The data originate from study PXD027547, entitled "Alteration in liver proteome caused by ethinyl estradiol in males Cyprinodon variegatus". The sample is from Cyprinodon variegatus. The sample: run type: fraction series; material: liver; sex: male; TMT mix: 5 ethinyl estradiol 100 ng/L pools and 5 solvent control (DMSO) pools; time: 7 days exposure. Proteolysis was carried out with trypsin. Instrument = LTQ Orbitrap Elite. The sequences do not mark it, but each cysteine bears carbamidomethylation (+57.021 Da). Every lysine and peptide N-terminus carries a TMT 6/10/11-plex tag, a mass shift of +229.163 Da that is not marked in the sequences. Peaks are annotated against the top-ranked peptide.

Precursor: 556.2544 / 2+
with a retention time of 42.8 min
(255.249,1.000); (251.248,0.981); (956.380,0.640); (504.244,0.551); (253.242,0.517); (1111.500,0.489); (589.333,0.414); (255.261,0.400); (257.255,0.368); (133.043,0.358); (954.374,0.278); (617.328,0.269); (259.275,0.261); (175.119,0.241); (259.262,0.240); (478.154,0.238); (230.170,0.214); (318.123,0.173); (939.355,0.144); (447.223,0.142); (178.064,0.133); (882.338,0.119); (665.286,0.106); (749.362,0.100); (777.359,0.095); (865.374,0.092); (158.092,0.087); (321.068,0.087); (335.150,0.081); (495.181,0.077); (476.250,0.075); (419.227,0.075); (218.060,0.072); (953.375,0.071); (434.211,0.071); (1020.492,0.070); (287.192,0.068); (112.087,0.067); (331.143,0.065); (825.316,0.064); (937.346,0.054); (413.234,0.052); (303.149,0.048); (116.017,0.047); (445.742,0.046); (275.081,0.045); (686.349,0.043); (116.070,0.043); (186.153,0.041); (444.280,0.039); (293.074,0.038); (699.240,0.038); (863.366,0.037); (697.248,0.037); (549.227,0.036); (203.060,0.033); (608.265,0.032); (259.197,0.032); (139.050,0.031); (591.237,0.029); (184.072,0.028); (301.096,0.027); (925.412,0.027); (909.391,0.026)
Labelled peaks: 175.12 y1, 335.15 y2, 495.18 y3, 608.27 y4, 665.29 y5, 825.32 y6, 287.19 b1, 447.22 b2, 504.24 b3, 617.33 b4, 777.36 b5, 158.09 y1-NH3, 318.12 y2-NH3, 478.15 y3-NH3, 591.24 y4-NH3, 259.20 a1, 419.23 a2, 476.25 a3, 589.33 a4, 749.36 a5, 1111.50 precursor, 331.14 internal CGI, 112.09 immonium R-NH3, 133.04 immonium C(cam), 230.17 cleaved tag
Matches:
#1 GCGICCR (high)
Chemical formula: C39[13C]4H75N14[15N]O13S3 | Calculated mass: 1110.4935 Da | Precursor mass error: +0.6 ppm | Backbone bonds with an ion: 6 of 6 | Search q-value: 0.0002 | Precursor neutral mass: 1110.494 Da | Order taken from the database: none